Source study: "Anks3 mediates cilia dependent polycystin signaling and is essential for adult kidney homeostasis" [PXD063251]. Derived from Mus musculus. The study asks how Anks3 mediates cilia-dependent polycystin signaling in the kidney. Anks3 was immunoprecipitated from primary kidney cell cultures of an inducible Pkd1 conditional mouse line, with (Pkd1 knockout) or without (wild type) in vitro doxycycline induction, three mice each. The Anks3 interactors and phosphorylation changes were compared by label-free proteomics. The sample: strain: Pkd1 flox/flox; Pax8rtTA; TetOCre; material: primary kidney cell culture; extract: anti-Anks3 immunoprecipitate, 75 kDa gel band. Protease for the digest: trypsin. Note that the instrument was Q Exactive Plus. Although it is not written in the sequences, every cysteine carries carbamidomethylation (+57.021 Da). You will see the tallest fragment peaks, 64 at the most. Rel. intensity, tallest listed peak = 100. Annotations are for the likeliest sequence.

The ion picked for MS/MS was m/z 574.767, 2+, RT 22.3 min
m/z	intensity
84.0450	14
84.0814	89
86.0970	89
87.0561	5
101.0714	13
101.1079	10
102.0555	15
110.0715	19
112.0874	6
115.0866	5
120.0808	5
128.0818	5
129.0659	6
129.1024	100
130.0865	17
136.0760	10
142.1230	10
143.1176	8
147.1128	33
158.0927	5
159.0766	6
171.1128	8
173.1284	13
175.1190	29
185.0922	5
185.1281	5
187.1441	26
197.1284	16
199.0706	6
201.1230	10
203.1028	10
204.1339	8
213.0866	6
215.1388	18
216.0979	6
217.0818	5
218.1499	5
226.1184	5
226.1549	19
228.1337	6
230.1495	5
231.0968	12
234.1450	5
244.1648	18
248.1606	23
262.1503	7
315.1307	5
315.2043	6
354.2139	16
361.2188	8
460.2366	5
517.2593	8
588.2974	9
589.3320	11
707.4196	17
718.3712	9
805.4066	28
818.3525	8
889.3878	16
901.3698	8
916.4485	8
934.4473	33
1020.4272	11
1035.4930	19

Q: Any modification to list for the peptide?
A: Yes, it bears deamidation on N4.

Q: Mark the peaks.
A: 147.11 y1 +K | 248.16 y2 +T | 460.24 y4 +PD | 517.26 y5 +G | 588.30 y6 +A | 818.35 y8 +N[Deamidated]D | 889.39 y9 +A | 1020.43 y10 +M | 901.37 b9 | 129.10 y1-H2O | 130.09 y1-NH3 | 230.15 y2-H2O | 101.11 a1 | 84.08 immonium K-NH3

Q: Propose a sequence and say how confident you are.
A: KMAN[Deamidated]DAGPDTK [95%]

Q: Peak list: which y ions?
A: y1, y2, y4, y5, y6, y8, y9 and y10.

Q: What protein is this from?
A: ATP-dependent RNA helicase DDX18 (Ddx18, Q8K363), residues 117 to 127.

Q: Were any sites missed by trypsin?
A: Missed sites: 1, after K1.

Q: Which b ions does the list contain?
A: b9.